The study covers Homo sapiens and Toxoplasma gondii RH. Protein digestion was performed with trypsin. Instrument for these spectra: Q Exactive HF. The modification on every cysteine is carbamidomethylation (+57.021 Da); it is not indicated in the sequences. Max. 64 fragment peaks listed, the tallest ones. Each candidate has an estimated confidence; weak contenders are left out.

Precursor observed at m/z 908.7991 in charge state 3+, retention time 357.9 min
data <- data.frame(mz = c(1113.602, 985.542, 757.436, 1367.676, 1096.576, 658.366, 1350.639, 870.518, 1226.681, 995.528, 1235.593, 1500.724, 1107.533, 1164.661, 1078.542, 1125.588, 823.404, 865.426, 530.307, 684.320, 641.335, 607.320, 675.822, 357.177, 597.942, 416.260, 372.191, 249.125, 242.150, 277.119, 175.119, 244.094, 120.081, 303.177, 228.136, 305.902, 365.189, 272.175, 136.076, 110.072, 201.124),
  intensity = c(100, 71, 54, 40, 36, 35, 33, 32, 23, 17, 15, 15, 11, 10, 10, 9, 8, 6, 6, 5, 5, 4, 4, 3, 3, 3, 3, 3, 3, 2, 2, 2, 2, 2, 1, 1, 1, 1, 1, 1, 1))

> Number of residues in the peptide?
Number of residues: 22.

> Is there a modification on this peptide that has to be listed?
None to report.

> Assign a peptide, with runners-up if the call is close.
  EFLQNLHLEENMLQDIVQNIQR	0.99

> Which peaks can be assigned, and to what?
- 175.119: y1
- 303.177: y2
- 416.260: y3
- 530.307: y4
- 658.366: y5
- 757.436: y6
- 870.518: y7
- 985.542: y8
- 1113.602: y9
- 1226.681: y10
- 865.426: y14++
- 277.119: b2
- 995.528: b8
- 1367.676: b11
- 684.320: b11++
- 641.335: y5-NH3
- 1096.576: y9-NH3
- 372.191: b3-H2O
- 1107.533: b9-NH3
- 1235.593: b10-H2O
- 1350.639: b11-NH3
- 675.822: b11-NH3++
- 249.125: a2
- 228.136: int(NL)
- 242.150: int(LQ)
- 244.094: int(EN)
- 357.177: int(LQD)
- 110.072: immonium H
- 120.081: immonium F

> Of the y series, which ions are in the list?
y1, y2, y3, y4, y5, y6, y7, y8, y9, y10 and y14.

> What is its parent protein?
Microtubule-binding protein, putative (BN1205_001850, B6KHK8, Toxoplasma gondii), residues 331 to 352.

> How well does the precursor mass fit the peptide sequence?
Calculated m/z: 908.7973; error: +2.0 ppm.

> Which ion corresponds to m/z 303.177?
For m/z 303.177, the assignment is y2: the last 2 residues (QR), charge 1+.